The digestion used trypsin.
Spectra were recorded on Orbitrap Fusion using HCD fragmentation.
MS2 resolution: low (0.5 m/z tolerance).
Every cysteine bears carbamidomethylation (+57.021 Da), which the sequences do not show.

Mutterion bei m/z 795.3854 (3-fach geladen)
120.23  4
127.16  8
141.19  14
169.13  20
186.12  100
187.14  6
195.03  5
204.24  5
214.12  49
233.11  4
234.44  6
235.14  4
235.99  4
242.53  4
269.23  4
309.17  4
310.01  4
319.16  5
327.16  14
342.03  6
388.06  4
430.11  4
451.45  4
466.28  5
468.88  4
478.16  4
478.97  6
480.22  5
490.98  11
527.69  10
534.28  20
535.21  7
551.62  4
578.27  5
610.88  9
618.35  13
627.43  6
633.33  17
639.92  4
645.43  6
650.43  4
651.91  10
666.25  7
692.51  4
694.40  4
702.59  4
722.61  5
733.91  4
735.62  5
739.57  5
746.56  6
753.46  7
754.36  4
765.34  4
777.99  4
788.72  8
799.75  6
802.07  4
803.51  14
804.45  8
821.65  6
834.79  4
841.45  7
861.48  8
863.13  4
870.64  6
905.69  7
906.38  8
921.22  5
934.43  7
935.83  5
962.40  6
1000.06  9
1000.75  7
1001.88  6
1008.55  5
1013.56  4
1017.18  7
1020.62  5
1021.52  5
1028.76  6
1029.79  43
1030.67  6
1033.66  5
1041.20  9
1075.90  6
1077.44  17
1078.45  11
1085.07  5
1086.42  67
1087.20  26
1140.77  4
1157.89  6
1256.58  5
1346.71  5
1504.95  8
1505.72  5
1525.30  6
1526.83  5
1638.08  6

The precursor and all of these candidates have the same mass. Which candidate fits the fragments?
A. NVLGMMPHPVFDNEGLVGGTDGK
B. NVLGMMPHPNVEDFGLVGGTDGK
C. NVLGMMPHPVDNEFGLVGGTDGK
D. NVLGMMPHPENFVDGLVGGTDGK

D: NVLGMMPHPENFVDGLVGGTDGK.

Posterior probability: 99%
Annotated peaks: 120.23 -> imm. F | 186.12 -> a2+ or y2-H2O+ | 204.24 -> y2+ | 214.12 -> b2+ | 309.17 -> b3-H2O+ | 319.16 -> y3+ | 327.16 -> b3+ | 534.28 -> y6+ | 535.21 -> y6+ isotope | 610.88 -> b11++ | 633.33 -> y7+ | 639.92 -> y13++ | 733.91 -> b13++ | 746.56 -> y8+ | 803.51 -> y9+ | 804.45 -> y9+ isotope | 821.65 -> y16++ | 1029.79 -> y20++ | 1033.66 -> b20++ | 1077.44 -> y21-NH3++ or y21-H2O++ | 1086.42 -> y21++